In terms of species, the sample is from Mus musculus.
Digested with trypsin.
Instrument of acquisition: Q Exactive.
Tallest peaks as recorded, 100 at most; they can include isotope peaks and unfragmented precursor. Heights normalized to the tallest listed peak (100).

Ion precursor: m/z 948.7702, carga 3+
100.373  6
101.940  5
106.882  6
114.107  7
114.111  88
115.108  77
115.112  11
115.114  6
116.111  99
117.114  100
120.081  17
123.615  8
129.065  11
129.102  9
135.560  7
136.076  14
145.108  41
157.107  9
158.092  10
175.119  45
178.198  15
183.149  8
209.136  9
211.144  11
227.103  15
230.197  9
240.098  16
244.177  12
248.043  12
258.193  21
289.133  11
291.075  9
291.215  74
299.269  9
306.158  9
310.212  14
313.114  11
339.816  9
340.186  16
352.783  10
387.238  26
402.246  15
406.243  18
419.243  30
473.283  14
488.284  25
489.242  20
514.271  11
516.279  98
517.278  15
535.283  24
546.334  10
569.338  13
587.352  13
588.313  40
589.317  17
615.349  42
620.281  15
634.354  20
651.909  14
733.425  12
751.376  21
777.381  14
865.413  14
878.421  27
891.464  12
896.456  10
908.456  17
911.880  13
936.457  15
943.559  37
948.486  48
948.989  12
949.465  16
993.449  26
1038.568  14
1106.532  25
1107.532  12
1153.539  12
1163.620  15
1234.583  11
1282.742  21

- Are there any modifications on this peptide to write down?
  Yes, it is modified: an iTRAQ 4-plex tag on the N-terminus and carbamidomethylation on C19.

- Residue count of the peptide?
  A total of 25 residues.

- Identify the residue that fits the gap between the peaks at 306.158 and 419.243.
  Spacing 113.085 -> leucine or isoleucine (L/I), residue mass 113.084.

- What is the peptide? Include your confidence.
    (+144.10)-VGTADYGGASEQSDQQLDC(+57.02)ALDLMR, near certain

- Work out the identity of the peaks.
  114.11,reporter ion
114.11,reporter ion
115.11,reporter ion
115.11,reporter ion
115.11,reporter ion
116.11,reporter ion
117.11,reporter ion
136.08,Y immonium
145.11,intact tag
157.11,y1-H2O
158.09,y1-NH3
175.12,y1
244.18,b1
289.13,y2-NH3
306.16,y2
402.25,b3
419.24,y3
473.28,b4
588.31,b5
589.32,b5 13C
751.38,b6
865.41,b8
878.42,y7
908.46,a9
936.46,b9
993.45,y8
1106.53,y9
1107.53,y9 13C
1234.58,y10

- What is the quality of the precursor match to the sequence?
  The m/z should be 948.7681 in theory, so the error is +2.2 ppm.

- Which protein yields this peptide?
  F-actin-capping protein subunit beta (P97856), residues 6 to 30 (other genes whose proteins hold it: 1).

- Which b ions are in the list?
  b1, b3, b4, b5, b6, b8 and b9.